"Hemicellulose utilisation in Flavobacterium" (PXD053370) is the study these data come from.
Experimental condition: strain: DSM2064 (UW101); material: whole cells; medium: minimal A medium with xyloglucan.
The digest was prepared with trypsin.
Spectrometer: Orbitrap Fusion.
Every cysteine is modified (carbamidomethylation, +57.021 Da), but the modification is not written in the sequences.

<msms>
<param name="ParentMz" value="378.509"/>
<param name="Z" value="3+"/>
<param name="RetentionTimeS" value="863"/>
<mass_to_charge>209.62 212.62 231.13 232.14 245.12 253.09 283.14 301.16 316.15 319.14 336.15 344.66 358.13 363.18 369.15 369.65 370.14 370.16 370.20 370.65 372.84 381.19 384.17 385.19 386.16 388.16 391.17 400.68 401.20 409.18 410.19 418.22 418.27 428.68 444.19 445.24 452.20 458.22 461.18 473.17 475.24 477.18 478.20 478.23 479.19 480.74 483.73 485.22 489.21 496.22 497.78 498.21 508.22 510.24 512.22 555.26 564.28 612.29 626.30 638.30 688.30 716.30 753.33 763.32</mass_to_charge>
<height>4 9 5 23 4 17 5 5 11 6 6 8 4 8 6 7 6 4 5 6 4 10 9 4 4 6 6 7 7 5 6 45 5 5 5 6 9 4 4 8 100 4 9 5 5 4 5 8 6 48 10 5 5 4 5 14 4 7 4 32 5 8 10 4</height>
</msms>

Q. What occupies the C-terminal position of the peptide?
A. Arginine, i.e. R.

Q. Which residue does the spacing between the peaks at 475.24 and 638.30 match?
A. The residue matching the gap of 163.06 is tyrosine (Y), residue mass 163.06.

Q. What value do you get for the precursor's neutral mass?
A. The calculation (m/z − 1.00728) × 3 returns 1132.505 Da.

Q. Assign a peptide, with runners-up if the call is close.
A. DKHDYGWGR (confidence 0.99)

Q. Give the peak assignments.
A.
209.62 → y3(2+)
232.14 → y2
253.09 → internal HD
363.18 → b3-H2O
372.84 → precursor-NH3(3+)
381.19 → b3
401.20 → y3-NH3
418.22 → y3
458.22 → y4-NH3
475.24 → y4
478.20 → b4-H2O
479.19 → b4-NH3
496.22 → b4
638.30 → y5
716.30 → b6
753.33 → y6

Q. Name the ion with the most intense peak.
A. Peak at m/z 475.24, assigned y4: the last 4 residues (GWGR), charge 1+.

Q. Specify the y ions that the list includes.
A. y2, y3, y4, y5 and y6.

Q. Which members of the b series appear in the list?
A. b3, b4 and b6.

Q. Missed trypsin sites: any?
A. Yes, 1; the enzyme did not cut after K2.